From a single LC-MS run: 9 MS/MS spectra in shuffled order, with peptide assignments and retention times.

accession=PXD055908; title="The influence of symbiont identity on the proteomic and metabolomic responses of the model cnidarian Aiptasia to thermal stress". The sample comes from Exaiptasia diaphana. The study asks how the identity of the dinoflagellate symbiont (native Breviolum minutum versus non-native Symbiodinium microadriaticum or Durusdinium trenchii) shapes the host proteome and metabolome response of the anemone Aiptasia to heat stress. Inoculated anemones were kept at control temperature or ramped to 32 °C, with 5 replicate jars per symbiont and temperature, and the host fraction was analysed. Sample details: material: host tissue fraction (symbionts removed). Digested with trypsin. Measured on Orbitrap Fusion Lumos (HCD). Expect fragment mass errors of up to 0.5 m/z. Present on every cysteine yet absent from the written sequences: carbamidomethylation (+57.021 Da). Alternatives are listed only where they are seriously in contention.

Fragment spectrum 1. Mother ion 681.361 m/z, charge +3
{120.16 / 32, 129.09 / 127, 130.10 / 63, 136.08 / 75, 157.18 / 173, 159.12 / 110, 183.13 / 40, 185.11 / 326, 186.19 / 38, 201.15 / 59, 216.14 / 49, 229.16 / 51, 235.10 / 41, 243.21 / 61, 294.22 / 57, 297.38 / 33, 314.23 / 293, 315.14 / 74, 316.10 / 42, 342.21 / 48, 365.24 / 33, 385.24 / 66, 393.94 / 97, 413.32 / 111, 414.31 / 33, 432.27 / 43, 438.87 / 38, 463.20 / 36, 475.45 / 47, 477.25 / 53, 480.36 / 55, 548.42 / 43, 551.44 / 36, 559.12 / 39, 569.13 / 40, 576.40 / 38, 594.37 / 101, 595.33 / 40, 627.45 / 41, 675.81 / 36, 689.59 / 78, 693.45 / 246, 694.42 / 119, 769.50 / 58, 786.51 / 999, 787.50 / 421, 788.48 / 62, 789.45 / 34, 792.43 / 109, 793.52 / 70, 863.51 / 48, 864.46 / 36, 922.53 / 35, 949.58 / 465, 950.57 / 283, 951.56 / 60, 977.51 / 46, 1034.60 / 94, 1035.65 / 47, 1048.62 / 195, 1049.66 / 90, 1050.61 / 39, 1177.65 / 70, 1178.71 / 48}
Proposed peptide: ISKPAPVWEGNAVVNGEFK (prob. 99%)
Peak assignments:
- 693.45: b7 or y6
- 1048.62: b10-NH3
- 129.09: y1-H2O
- 159.12: imm(W)
- 792.43: y7
- 594.37: y5 or b6
- 1034.60: y10
- 1049.66: b10-NH3 M+1
- 793.52: y7 M+1
- 201.15: b2
- 294.22: y2
- 863.51: y8
- 1035.65: y10 M+1
- 977.51: y9
- 432.27: y8^2
- 183.13: b2-H2O
- 120.16: imm(F)
Recorded at 46.0 min

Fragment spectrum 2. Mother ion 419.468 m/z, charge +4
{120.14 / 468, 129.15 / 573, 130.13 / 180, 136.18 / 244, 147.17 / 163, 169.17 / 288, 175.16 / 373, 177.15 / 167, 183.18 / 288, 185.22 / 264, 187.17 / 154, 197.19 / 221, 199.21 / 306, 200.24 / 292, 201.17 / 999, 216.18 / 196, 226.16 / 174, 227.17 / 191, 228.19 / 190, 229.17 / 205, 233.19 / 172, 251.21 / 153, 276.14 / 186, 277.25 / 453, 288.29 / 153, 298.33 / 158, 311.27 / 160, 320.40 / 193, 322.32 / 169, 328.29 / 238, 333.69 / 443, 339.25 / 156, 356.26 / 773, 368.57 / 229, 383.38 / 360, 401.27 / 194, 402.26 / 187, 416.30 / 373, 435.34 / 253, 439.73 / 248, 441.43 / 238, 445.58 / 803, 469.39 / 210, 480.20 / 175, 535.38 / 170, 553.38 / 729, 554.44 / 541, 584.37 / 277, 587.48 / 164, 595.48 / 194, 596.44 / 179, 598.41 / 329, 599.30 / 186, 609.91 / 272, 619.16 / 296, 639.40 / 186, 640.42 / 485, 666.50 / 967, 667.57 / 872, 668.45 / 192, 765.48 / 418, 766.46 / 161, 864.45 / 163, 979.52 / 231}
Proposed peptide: IDIPEKDEHYLFR (prob. 99%)
Peak assignments:
- 201.17: a2
- 445.58: y10^3
- 120.14: imm(F)
- 175.16: y1
- 598.41: y4
- 619.16: y9^2
- 435.34: y3
- 136.18: imm(Y)
- 979.52: y7
- 229.17: b2
- 322.32: y2
- 864.45: y6
Recorded at 41.7 min

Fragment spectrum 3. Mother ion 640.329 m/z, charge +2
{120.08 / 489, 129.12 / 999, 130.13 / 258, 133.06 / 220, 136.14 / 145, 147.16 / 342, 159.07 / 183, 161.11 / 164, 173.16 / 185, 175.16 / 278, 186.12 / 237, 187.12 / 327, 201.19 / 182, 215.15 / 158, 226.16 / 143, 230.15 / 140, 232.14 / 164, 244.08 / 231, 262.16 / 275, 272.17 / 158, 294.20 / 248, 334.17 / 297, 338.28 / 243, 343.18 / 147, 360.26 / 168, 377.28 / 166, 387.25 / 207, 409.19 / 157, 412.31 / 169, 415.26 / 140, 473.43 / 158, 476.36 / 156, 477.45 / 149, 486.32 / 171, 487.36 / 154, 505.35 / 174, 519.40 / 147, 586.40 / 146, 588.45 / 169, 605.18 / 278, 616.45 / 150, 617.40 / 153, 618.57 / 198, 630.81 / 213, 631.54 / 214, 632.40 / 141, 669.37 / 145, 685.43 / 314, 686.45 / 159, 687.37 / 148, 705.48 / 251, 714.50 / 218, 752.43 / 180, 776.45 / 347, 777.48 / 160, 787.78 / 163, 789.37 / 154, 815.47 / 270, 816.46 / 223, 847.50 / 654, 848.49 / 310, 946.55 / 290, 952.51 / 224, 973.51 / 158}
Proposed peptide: EGFVAASIKDDK (prob. 99%)
Peak assignments:
- 129.12: y1-H2O
- 847.50: y8
- 120.08: imm(F)
- 776.45: y7
- 147.16: y1
- 187.12: b2
- 848.49: y8 M+1
- 334.17: b3
- 946.55: y9
- 262.16: y2
- 705.48: y6
- 631.54: p-H2O^2
- 159.07: a2
- 505.35: y4
- 486.32: b5-H2O
- 377.28: y3
- 777.48: y7 M+1
- 476.36: a5
- 415.26: b4-H2O
Recorded at 23.6 min

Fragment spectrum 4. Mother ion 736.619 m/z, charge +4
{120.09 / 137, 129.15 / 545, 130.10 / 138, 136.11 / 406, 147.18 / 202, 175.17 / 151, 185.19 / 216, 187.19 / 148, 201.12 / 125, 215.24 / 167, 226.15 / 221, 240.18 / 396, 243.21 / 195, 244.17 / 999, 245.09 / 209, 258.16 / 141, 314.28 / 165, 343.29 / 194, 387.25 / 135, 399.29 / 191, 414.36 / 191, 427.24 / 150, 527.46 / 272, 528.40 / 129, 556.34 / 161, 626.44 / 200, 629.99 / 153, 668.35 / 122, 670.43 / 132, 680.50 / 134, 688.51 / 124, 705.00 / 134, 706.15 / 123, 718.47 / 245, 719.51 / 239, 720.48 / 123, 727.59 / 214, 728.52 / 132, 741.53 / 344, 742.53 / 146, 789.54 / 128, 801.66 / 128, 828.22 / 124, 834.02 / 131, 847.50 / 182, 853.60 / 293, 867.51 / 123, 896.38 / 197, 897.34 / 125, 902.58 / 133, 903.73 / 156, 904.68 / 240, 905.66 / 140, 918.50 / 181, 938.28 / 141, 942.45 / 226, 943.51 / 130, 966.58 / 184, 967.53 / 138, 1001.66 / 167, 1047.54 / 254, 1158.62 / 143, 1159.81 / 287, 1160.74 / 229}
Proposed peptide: GSLEGPSGKEPVDVKDNGDGTYDVLAVPK (prob. 99%)
Peak assignments:
- 244.17: y2
- 129.15: y1-H2O
- 136.11: imm(Y)
- 240.18: b3-H2O
- 741.53: y7
- 1159.81: b23^2
- 527.46: y5
- 904.68: y8
- 942.45: b10
- 147.18: y1
- 626.44: y6
- 343.29: y3
- 414.36: y4
- 1001.66: y19^2
- 903.73: y17^2
- 742.53: y7 M+1
- 1158.62: y22^2
- 258.16: b3
- 905.66: y8 M+1
- 387.25: b4
- 943.51: b10 M+1
- 528.40: y5 M+1
- 789.54: b16-H2O^2
Recorded at 46.2 min

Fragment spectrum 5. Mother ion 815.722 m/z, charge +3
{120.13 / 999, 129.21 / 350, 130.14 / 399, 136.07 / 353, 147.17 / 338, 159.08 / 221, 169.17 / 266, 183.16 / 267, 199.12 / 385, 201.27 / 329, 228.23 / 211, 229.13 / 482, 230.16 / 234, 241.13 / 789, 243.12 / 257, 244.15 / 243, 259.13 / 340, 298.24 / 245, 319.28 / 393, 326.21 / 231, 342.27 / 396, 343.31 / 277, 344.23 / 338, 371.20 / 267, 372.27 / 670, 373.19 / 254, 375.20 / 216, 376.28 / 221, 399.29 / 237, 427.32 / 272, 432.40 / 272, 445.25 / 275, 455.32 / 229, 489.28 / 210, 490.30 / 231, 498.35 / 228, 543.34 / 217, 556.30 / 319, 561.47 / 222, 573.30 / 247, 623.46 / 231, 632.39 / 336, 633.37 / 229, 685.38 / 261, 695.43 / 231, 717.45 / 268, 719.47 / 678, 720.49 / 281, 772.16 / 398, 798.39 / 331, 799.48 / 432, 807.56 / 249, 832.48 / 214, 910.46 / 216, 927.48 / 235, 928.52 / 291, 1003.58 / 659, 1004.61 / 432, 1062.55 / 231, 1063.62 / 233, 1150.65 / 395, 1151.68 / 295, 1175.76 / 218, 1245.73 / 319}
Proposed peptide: [Acetyl]-SELFNNYEQQFGNLSAEITAK (prob. 99%)
Peak assignments:
- 120.13: imm(F)
- 241.13: b2-H2O
- 719.47: y7
- 372.27: b3
- 1003.58: y10
- 1004.61: y10 M+1
- 130.14: b1
- 1150.65: y11
- 319.28: y3
- 136.07: imm(Y)
- 129.21: y1-H2O
- 259.13: b2
- 147.17: y1
- 344.23: a3
- 632.39: y6
- 798.39: b13-H2O^2
- 1151.68: y11 M+1
- 928.52: y9-H2O
- 720.49: y7 M+1
- 432.40: y4
- 807.56: b13^2
- 561.47: y5
- 543.34: y5-H2O
- 910.46: b7
- 832.48: y8
Recorded at 83.5 min

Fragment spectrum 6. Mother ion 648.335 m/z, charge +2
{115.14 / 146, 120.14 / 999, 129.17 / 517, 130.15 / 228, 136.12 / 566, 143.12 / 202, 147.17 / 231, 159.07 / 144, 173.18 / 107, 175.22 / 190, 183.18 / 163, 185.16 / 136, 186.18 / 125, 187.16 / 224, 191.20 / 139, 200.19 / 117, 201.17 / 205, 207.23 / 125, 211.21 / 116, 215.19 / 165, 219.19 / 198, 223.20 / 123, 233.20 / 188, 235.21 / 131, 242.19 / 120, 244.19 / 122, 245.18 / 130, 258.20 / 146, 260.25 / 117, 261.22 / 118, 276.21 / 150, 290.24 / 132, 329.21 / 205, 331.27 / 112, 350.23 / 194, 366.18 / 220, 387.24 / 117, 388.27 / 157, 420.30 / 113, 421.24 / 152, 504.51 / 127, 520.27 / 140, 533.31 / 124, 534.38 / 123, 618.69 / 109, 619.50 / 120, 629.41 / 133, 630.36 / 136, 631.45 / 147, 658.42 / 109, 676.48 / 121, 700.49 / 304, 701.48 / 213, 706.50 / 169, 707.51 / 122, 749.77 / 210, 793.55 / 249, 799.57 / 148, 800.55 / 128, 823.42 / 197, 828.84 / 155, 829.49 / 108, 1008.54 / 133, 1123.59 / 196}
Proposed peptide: YSDMVAAAVGALK (prob. 99%)
Peak assignments:
- 129.17: y1-H2O
- 700.49: y8
- 147.17: y1
- 366.18: b3
- 233.20: b2-H2O
- 388.27: y4
- 799.57: y9
- 629.41: y7
- 223.20: a2
- 242.19: y2-H2O
- 260.25: y2
- 331.27: y3
Recorded at 57.1 min

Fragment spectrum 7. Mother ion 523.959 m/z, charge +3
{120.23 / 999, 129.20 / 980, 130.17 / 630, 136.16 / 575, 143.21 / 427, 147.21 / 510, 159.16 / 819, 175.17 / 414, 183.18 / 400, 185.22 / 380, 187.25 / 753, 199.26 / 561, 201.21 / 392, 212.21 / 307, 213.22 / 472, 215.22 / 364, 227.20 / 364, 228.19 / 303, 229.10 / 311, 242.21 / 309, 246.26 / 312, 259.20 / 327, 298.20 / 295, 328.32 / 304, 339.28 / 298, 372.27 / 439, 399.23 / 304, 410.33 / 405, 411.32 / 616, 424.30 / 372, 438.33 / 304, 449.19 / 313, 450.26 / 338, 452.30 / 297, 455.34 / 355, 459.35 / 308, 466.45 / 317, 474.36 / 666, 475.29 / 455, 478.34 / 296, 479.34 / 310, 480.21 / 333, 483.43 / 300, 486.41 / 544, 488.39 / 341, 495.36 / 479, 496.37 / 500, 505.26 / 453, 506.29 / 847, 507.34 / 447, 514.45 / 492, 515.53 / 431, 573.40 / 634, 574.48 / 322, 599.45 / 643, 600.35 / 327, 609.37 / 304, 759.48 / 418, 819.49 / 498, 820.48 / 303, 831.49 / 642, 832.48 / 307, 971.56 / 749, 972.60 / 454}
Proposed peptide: SGNLKVPDWVDLVK (prob. 99%)
Peak assignments:
- 129.20: y1-H2O
- 159.16: imm(W)
- 971.56: y8
- 474.36: y4
- 599.45: b6
- 573.40: y5
- 486.41: y8^2
- 147.21: y1
- 972.60: y8 M+1
- 372.27: b4
- 759.48: y6
- 259.20: b3
- 600.35: b6 M+1
- 574.48: y5 M+1
- 246.26: y2
Recorded at 59.7 min

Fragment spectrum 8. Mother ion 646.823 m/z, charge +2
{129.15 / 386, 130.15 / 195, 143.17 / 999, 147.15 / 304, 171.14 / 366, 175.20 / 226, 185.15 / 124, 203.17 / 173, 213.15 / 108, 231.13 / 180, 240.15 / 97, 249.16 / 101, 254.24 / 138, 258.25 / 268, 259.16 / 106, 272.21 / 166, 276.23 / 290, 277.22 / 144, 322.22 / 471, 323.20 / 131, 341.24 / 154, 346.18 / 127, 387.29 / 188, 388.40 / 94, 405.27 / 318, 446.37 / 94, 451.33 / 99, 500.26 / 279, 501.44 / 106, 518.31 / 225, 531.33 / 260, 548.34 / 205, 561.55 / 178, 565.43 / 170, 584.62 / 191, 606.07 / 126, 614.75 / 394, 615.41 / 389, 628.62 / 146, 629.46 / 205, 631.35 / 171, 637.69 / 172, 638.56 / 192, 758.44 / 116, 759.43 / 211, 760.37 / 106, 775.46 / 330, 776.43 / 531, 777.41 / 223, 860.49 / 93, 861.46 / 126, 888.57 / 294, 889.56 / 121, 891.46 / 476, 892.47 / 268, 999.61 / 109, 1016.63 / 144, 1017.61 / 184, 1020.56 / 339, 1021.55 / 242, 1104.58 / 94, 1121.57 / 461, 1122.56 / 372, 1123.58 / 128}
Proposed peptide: M[Oxidation]EQLKEIEEK (prob. 99%)
Peak assignments:
- 129.15: y1-H2O
- 775.46: y6
- 405.27: y3
- 147.15: y1
- 888.57: y7 or b7
- 276.23: y2
- 500.26: b4-H2O
- 258.25: y2-H2O
- 518.31: b4 or y4
- 629.46: b5-NH3 or y5-H2O
- 387.29: y3-H2O or b3-H2O
- 1017.61: b8
- 1016.63: y8
- 758.44: b6-NH3 or y6-NH3
- 999.61: y8-NH3 or b8-H2O
- 501.44: b4-H2O M+1
- 249.16: a2
- 860.49: a7
Recorded at 16.3 min

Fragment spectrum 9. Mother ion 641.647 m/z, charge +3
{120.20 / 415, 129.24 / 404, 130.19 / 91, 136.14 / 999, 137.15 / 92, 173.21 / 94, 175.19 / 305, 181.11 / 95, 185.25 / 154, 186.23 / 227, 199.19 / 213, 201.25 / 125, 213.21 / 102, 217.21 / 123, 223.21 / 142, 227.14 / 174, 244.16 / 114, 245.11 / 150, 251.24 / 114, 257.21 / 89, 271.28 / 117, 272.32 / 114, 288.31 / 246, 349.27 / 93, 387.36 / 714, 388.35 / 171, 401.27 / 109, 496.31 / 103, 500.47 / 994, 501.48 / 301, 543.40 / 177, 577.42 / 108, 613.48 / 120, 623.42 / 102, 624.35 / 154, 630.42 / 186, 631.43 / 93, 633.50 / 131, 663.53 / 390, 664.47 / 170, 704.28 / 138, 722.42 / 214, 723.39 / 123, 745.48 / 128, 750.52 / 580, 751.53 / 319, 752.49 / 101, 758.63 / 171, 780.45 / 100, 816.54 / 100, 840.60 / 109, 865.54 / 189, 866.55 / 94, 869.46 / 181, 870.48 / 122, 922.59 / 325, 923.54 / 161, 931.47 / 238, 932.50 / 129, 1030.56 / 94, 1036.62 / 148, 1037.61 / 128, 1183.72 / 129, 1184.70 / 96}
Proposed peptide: EDYGKFFNGDSYIVLR (prob. 99%)
Peak assignments:
- 136.14: imm(Y)
- 500.47: y4
- 387.36: y3
- 750.52: y6
- 120.20: imm(F)
- 663.53: y5
- 922.59: y8
- 751.53: y6 M+1
- 175.19: y1
- 288.31: y2
- 722.42: b6-H2O
- 865.54: y7
- 869.46: b7-H2O
- 227.14: b2-H2O
- 388.35: y3 M+1
- 758.63: y13^2
- 664.47: y5 M+1
- 923.54: y8 M+1
- 245.11: b2
- 1036.62: y9
- 1183.72: y10
- 217.21: a2
- 271.28: y2-NH3
- 1184.70: y10 M+1
- 866.55: y7 M+1
Recorded at 60.9 min